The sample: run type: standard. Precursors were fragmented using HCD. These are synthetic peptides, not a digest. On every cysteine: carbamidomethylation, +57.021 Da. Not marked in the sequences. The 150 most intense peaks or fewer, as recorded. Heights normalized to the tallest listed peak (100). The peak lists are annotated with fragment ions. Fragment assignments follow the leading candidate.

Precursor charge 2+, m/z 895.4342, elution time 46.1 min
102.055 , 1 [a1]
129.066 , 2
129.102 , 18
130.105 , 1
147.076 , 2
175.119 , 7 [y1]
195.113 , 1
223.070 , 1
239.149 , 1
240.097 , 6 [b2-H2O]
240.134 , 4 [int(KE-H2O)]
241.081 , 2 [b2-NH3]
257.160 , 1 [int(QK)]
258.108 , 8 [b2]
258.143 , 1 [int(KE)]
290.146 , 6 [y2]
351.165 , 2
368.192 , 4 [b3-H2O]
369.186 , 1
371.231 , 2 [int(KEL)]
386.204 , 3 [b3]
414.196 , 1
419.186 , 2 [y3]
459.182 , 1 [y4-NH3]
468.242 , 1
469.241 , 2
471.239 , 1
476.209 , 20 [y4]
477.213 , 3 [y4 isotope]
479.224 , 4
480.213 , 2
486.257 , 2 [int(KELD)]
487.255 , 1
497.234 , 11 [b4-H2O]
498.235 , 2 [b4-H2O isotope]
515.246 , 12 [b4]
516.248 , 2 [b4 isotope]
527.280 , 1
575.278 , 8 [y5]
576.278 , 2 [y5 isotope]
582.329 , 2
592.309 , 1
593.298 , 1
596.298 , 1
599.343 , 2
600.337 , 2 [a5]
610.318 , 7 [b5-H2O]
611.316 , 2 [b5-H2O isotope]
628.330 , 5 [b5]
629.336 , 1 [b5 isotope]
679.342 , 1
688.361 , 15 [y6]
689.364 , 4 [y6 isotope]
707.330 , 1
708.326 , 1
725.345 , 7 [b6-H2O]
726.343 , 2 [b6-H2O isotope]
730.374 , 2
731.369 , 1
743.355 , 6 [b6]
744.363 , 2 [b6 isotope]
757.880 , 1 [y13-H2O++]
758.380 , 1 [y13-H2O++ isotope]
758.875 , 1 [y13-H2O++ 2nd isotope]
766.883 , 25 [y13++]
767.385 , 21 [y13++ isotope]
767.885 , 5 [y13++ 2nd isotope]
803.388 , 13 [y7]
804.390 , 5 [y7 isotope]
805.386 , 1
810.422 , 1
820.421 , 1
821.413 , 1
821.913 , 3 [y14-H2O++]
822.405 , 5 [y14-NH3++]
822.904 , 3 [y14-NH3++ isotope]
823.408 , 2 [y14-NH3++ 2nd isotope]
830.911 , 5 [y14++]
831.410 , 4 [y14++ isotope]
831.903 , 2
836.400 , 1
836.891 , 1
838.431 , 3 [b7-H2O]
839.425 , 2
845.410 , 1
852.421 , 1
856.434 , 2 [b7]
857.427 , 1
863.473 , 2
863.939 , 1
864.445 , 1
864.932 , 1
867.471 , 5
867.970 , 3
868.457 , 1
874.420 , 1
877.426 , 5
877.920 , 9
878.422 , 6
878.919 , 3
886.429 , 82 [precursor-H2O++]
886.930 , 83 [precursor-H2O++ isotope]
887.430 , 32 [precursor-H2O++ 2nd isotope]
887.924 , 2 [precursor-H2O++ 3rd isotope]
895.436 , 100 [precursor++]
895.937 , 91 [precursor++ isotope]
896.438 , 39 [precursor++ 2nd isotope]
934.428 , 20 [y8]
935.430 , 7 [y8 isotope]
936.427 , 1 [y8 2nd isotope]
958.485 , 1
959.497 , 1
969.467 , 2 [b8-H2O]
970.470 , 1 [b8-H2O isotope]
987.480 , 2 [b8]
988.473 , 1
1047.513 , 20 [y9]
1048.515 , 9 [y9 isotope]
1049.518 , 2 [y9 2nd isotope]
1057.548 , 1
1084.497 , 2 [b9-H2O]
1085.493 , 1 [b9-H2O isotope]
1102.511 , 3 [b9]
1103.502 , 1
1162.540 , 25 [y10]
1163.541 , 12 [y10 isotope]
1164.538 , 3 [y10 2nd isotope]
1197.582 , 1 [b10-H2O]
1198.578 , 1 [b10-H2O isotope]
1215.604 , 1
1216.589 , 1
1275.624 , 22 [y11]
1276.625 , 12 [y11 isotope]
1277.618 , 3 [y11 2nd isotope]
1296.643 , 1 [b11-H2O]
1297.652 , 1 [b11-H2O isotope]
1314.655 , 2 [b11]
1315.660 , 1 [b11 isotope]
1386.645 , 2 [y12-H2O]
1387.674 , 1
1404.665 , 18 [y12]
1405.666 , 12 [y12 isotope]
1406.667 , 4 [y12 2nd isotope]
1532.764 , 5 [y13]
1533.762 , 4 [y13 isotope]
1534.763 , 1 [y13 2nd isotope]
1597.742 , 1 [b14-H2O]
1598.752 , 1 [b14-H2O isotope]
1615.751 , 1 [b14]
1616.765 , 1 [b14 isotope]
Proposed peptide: EQKELDLMDLVGEDR
Posterior probability: 99%
Could also be: n/a
Modifications: none | Monoisotopic mass: 1788.8564 Da | Mass error: -1.4 ppm | Bond coverage: 14 of 14 | Residues the ladder does not order: none